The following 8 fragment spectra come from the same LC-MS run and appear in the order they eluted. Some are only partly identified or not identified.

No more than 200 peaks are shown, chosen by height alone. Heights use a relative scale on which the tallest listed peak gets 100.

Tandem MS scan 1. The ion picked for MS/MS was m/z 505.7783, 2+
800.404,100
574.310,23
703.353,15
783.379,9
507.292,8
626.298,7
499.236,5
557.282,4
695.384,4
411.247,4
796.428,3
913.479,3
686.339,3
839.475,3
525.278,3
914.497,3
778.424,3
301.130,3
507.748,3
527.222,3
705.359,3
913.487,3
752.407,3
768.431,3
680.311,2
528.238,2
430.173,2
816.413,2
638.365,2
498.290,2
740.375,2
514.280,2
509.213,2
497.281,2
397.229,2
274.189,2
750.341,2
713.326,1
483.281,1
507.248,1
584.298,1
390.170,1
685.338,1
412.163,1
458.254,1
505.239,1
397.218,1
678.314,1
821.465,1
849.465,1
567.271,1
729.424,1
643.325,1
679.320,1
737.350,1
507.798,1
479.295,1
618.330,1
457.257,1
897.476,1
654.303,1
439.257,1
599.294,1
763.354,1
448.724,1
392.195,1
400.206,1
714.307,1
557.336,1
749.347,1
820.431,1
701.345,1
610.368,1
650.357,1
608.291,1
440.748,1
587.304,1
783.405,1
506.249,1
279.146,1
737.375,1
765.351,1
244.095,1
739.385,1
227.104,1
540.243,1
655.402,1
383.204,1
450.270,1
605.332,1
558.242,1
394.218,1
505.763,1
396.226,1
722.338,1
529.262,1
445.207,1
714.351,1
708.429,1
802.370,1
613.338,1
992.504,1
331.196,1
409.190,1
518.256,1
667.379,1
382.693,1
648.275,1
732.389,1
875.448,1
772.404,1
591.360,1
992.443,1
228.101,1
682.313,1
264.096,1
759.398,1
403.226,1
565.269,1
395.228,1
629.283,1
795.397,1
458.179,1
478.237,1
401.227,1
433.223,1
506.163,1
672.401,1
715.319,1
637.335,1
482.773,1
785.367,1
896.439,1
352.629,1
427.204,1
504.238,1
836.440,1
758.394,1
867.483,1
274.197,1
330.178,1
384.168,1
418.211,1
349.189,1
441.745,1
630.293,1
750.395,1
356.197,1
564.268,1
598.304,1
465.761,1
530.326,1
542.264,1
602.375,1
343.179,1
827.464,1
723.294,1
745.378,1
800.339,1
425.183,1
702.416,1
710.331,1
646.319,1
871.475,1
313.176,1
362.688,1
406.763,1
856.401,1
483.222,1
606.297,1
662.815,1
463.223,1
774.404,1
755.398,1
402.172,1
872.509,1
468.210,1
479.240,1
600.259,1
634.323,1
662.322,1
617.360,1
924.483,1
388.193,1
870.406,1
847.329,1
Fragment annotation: none made
Candidate peptides: unidentified
Precursor neutral mass: 1009.542 Da

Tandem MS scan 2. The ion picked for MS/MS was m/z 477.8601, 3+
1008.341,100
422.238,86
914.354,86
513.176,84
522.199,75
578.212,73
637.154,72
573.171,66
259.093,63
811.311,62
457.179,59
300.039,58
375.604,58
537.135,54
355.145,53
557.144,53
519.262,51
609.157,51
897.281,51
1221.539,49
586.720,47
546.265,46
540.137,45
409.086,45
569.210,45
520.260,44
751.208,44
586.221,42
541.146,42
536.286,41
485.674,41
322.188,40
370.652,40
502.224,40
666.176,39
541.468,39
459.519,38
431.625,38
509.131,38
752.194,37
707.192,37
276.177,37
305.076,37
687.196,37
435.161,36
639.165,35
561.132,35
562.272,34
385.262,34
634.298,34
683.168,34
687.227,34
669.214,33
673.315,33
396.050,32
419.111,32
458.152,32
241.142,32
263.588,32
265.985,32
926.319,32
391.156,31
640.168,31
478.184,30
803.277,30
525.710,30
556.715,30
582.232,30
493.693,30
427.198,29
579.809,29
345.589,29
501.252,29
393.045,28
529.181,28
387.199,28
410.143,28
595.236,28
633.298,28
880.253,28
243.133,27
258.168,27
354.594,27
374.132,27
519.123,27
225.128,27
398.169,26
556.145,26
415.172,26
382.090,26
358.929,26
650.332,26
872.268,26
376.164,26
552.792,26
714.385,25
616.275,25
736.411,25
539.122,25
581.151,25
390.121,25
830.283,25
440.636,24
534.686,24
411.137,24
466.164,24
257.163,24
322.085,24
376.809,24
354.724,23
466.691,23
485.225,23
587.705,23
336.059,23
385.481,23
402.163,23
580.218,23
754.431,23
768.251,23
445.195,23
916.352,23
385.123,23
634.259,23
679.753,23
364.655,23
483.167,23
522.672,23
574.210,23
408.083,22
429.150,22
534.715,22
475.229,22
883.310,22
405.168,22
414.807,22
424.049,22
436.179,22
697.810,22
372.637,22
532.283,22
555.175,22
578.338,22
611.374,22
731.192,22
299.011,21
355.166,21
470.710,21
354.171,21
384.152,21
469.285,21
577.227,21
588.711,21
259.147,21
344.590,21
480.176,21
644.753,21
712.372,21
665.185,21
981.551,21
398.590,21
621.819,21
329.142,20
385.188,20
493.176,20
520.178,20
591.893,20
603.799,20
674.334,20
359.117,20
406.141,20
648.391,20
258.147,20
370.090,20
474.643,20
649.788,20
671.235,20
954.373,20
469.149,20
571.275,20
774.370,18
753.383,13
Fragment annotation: none made
Candidate peptides: none found
Precursor neutral mass: 1430.558 Da

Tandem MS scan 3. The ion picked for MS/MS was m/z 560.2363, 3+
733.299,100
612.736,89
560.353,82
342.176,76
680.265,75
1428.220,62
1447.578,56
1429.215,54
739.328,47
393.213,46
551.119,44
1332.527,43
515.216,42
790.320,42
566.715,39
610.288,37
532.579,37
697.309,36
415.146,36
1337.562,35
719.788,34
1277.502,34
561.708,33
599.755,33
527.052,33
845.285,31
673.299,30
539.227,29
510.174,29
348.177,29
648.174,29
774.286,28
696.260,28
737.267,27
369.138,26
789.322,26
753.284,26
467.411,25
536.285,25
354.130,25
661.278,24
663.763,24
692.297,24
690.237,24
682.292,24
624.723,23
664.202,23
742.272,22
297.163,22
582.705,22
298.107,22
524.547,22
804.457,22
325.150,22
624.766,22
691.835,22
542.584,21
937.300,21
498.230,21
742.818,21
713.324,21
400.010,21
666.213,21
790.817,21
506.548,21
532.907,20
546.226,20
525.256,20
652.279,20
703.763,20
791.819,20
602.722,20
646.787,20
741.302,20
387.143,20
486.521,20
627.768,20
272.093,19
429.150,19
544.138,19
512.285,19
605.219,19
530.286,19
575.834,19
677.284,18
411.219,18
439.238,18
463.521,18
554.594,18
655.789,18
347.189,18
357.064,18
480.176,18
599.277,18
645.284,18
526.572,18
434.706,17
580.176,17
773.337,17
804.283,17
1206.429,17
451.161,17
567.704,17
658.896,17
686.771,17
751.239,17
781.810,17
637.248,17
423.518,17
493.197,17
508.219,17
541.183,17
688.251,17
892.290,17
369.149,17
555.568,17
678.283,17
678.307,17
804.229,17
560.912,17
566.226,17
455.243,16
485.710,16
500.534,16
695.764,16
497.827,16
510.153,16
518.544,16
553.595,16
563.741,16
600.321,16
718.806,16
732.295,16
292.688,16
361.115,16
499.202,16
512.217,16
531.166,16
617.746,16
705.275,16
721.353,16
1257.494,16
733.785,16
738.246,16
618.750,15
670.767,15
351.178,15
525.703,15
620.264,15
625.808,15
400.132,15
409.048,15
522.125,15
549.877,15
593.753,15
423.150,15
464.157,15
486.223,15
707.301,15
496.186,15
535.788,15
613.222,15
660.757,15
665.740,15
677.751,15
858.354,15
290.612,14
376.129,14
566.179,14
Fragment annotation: none made
Candidate peptides: no reliable match
Precursor neutral mass: 1677.687 Da

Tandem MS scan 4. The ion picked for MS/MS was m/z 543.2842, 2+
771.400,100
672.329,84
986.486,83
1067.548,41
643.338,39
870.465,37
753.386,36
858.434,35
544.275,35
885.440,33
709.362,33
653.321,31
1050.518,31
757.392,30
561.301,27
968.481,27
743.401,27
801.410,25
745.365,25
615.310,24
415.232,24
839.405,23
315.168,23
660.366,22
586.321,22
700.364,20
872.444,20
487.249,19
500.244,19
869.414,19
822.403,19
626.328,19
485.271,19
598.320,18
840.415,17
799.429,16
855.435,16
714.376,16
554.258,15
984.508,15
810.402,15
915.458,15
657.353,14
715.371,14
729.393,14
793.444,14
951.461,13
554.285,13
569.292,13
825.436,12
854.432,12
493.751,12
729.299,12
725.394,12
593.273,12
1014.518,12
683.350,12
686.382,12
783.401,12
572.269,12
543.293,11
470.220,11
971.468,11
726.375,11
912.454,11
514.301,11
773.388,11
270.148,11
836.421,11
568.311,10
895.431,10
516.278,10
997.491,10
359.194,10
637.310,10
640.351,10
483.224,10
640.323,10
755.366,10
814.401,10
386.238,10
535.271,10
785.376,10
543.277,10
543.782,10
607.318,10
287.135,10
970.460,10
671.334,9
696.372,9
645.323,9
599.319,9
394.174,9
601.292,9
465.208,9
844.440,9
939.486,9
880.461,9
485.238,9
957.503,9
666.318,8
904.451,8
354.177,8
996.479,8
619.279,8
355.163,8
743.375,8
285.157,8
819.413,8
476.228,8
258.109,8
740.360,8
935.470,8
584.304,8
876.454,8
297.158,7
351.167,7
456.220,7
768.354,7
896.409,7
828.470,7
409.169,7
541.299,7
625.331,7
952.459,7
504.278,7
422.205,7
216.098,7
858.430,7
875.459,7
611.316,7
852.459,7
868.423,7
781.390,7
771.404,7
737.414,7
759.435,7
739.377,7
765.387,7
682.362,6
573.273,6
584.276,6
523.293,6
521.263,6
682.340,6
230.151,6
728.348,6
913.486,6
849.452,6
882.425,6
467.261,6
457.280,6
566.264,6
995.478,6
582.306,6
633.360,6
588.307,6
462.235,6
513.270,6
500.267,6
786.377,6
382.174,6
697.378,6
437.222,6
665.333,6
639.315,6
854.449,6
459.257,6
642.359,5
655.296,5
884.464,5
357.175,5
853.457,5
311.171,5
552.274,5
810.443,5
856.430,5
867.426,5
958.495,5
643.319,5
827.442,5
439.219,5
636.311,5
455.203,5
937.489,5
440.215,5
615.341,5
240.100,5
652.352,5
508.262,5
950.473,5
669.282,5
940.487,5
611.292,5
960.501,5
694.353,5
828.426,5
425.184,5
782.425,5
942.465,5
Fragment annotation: none made
Candidate peptides: unidentified
Precursor neutral mass: 1084.554 Da

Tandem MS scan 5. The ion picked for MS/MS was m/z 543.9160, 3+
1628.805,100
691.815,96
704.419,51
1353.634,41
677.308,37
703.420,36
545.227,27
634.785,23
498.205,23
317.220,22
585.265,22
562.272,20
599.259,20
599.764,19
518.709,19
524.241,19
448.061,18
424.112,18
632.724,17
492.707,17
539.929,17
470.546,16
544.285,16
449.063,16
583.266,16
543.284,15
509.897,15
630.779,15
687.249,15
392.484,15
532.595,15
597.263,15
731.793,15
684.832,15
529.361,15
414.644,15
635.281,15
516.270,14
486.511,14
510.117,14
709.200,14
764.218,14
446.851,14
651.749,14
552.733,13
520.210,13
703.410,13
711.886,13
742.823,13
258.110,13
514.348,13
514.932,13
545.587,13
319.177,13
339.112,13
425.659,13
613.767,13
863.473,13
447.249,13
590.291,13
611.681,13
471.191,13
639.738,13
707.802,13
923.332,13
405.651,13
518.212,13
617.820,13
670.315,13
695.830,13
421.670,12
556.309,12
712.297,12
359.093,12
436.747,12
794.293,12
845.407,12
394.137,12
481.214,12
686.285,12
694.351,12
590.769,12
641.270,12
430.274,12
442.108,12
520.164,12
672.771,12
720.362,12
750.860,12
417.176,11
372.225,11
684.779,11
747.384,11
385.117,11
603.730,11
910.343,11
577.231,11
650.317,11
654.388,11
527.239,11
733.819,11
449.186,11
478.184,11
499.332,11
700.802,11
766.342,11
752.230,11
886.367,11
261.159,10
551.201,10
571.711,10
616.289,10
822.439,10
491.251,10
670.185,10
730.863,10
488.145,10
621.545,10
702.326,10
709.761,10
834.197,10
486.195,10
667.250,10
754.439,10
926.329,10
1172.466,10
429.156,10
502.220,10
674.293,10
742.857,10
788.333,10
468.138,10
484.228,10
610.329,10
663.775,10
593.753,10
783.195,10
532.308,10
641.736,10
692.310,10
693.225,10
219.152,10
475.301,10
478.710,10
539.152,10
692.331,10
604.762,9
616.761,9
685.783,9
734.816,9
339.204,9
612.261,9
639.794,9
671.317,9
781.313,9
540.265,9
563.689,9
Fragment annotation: none made
Candidate peptides: unidentified
Precursor neutral mass: 1628.726 Da

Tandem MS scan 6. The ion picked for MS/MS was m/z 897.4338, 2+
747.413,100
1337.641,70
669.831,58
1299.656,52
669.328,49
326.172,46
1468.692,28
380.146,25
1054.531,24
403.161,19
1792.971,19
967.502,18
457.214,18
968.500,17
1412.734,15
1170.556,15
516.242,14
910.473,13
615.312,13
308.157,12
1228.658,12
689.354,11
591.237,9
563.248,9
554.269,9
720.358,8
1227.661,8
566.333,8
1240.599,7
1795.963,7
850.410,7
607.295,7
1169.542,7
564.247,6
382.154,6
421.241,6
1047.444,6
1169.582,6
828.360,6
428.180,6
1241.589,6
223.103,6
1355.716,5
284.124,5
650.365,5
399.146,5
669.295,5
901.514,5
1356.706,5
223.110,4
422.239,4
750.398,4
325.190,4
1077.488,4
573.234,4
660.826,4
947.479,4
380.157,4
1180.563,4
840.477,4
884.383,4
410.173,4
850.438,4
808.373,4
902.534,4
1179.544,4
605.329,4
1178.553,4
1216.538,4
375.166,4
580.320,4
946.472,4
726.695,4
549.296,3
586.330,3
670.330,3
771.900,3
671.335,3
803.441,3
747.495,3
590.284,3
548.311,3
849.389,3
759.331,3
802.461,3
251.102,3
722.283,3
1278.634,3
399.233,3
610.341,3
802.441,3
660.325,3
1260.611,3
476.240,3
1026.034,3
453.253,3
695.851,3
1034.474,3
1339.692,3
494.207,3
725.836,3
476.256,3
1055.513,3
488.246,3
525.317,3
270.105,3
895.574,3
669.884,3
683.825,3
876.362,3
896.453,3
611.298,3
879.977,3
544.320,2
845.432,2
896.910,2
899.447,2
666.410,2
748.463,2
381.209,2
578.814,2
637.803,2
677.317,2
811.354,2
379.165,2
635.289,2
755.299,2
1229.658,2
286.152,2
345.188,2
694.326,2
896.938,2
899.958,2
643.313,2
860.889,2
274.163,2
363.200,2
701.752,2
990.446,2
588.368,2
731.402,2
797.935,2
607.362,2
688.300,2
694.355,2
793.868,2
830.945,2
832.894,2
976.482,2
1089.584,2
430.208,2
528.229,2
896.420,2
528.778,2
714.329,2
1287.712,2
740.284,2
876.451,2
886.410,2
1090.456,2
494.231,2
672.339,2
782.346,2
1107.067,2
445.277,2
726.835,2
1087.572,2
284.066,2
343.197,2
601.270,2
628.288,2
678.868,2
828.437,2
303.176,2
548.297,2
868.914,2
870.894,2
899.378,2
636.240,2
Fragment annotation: none made
Candidate peptides: unassigned
Precursor neutral mass: 1792.853 Da

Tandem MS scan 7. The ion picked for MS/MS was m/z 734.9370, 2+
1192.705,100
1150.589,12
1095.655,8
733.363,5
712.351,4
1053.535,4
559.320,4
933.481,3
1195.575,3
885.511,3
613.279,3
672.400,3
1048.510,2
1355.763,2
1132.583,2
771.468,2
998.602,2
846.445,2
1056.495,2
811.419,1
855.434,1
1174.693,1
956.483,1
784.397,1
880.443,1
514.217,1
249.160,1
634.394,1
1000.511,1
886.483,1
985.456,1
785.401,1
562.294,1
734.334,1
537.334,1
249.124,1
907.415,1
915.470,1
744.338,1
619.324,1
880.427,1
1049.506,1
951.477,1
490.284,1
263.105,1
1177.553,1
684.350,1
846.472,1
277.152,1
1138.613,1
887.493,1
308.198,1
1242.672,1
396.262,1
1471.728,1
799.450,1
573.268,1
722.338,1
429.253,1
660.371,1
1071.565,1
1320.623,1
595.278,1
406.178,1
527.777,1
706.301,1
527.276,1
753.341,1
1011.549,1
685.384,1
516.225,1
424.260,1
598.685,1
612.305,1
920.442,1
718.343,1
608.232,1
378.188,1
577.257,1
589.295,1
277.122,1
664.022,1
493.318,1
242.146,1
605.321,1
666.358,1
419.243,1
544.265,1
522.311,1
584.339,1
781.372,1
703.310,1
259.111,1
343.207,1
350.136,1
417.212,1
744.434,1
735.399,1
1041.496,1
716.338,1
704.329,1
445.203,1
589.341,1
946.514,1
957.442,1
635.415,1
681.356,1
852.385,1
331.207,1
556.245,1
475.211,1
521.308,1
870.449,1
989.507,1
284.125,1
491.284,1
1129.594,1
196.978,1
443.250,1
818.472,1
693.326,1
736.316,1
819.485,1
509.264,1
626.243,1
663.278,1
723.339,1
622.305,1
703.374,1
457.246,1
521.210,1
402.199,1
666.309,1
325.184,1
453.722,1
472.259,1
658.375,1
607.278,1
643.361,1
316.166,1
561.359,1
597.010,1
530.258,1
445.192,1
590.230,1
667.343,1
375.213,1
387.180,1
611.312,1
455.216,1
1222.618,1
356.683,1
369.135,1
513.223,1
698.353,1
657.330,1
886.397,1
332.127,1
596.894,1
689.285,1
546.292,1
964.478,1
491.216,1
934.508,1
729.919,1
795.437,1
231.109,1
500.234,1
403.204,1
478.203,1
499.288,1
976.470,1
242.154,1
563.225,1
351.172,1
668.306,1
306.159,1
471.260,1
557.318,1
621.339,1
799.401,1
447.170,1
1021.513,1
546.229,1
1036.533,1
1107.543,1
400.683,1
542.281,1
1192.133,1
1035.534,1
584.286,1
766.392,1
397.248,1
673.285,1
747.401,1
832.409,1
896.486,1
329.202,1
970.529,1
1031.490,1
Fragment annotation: none made
Candidate peptides: no peptide assigned
Precursor neutral mass: 1467.859 Da

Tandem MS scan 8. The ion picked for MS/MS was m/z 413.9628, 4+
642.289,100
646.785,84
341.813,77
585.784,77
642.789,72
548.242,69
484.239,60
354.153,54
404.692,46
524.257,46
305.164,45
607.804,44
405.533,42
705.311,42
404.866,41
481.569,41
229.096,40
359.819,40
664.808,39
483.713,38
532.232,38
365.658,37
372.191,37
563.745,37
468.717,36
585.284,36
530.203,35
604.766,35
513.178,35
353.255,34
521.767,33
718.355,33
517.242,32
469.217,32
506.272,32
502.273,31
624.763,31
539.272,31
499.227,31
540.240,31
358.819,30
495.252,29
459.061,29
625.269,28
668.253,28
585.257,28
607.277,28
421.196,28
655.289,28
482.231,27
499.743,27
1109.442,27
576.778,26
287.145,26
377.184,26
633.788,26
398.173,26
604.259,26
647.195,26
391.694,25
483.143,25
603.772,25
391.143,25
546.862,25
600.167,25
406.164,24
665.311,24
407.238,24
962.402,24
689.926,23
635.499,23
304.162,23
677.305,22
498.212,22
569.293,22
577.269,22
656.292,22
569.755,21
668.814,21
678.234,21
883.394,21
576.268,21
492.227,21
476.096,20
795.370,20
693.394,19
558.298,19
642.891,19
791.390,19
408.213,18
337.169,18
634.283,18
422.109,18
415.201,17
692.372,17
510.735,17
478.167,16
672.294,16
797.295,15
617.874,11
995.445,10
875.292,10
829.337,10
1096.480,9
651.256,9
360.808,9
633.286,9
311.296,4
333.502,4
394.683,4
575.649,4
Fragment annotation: none made
Candidate peptides: unidentified
Precursor neutral mass: 1651.822 Da

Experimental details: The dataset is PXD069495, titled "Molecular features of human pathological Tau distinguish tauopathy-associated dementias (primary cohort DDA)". Sampled organism(s): Homo sapiens. Conditions of this sample: material: cerebral cortex; clinical group: chronic traumatic encephalopathy; extract: sarkosyl-insoluble fraction. Peptides were generated by digestion with trypsin. Recorded on timsTOF Pro.